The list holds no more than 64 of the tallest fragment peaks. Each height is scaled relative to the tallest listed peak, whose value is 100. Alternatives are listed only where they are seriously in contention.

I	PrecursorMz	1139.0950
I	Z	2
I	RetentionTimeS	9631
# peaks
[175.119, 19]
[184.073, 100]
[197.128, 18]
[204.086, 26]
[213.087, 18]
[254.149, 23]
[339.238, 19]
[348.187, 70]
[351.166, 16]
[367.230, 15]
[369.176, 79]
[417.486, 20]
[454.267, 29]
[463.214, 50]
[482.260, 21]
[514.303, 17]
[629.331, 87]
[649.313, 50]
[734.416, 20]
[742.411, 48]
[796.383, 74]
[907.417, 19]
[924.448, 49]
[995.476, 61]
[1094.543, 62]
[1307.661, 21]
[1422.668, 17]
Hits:
  DPVGLFLLDNVVAQFSVDGSGK	99%
Modified residues: none | Monoisotopic mass: 2276.1689 Da | Matched intensity: 81% | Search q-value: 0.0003 | From protein: Plasma retinol-binding protein II (LOC106578982, A0A1S3NEB8) | Protein positions: 46-67 | Taxon: Salmo salar | Precursor neutral mass: 2276.175 Da | Order not fixed by the main ion series: D1-P2, V3-G4, N10-V11, S16-V17, G19-K22
Assignments: 348.19 = y4, 463.21 = y5 +D, 649.31 = y7 +SV, 796.38 = y8 +F, 924.45 = y9 +Q, 995.48 = y10 +A, 1094.54 = y11 +V, 1307.66 = y13 +NV, 1422.67 = y14 +D, 213.09 = b2 +DP, 369.18 = b4 +VG, 482.26 = b5 +L, 629.33 = b6 +F, 742.41 = b7 +L, 907.42 = y9-NH3, 351.17 = b4-H2O, 454.27 = a5, 197.13 = internal PV, 254.15 = internal PVG, 367.23 = internal PVGL, 514.30 = internal PVGLF

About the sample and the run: The sample under study is from Salmo salar. Conditions of this sample: material: blood plasma. Protein cleavage by trypsin. The spectra were recorded on Q Exactive.